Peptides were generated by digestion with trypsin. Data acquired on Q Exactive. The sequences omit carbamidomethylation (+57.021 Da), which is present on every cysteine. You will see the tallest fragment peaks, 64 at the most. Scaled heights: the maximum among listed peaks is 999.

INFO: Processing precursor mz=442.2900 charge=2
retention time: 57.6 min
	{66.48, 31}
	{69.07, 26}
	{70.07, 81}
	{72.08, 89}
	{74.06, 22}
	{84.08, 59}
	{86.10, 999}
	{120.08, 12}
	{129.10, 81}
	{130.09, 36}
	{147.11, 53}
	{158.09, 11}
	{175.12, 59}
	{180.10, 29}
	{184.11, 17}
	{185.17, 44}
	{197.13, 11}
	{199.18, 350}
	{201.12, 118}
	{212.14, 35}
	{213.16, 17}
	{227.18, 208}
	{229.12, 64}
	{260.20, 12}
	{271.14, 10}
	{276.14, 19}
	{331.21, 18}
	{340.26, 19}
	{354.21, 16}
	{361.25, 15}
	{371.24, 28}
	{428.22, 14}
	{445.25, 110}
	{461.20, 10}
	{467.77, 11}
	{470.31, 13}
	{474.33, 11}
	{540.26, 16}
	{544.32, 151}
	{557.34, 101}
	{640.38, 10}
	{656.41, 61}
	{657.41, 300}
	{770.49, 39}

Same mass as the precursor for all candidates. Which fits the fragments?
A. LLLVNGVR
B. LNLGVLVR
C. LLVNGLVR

A, sequence LLLVNGVR. b and y ions matched: 8 for A, 2 for B and 4 for C.

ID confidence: very high
Fragment annotation: imm L/I = 86.10 | a2 = 199.18 | y6 = 657.41 | b2 = 227.18 | y5 = 544.32 | y4 = 445.25 | imm V = 72.08 | y1 = 175.12 | int. LV-CO = 185.17 | y7 = 770.49 | b3 = 340.26 | y3 = 331.21 | int. LV = 213.16 | y4-NH3 = 428.22 | y1-NH3 = 158.09 | int. VNG = 271.14 | y6-NH3 = 640.38